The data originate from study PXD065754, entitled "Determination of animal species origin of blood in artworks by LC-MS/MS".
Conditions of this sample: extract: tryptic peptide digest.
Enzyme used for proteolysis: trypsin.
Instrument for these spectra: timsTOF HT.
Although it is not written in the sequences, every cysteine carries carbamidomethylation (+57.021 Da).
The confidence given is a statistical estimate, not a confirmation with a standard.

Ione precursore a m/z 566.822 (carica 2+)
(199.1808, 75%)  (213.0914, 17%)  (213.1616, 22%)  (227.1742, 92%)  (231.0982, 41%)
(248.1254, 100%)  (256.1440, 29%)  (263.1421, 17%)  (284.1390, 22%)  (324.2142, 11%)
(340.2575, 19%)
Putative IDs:
  LLIVYPWTQ [0.50]
What each peak is: 248.1254 = y2, 227.1742 = b2, 199.1808 = a2, 231.0982 = y2-NH3, 256.1440 = int PW-CO, 284.1390 = int PW, 213.1616 = int IV, 340.2575 = b3